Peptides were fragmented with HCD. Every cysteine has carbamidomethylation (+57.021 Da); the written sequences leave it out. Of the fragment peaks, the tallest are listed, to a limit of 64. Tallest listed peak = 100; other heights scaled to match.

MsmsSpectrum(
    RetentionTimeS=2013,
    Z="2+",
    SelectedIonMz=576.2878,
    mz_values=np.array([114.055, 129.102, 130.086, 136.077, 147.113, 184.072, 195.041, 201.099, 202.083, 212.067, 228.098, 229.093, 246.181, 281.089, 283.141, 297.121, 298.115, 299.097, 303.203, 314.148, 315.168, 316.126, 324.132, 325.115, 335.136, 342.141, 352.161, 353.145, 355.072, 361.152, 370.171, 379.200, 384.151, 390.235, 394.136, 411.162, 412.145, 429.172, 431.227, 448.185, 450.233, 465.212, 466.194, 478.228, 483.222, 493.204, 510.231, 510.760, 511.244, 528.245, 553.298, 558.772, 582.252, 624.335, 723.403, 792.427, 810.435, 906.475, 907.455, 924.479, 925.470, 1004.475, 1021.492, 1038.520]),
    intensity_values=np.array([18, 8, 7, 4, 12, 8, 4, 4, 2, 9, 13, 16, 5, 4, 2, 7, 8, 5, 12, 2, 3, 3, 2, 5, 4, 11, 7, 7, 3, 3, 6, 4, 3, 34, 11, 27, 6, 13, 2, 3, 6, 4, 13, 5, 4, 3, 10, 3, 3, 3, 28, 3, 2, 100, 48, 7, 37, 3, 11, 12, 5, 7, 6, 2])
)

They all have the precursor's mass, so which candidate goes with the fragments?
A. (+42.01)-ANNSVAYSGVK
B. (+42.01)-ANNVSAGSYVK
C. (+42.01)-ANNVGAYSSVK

Answer: A
Compare the matched b and y ions: 15 for A, 11 for B and 8 for C.

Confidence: 0.99
Interpreted peaks:
147.113 y1
246.181 y2
303.203 y3
390.235 y4
553.298 y5
624.335 y6
723.403 y7
810.435 y8
924.479 y9
1038.520 y10
114.055 b1
228.098 b2
342.141 b3
429.172 b4
528.245 b5
129.102 y1-H2O
130.086 y1-NH3
792.427 y8-H2O
906.475 y9-H2O
907.455 y9-NH3
1021.492 y10-NH3
510.760 y10-H2O(2+)
324.132 b3-H2O
325.115 b3-NH3
411.162 b4-H2O
412.145 b4-NH3
510.231 b5-H2O
582.252 b6-NH3
314.148 a3
184.072 internal-NS-H2O
201.099 internal-NN-CO
202.083 internal-NS
229.093 internal-NN
298.115 internal-NNS-H2O
316.126 internal-NNS
136.077 Imm-Y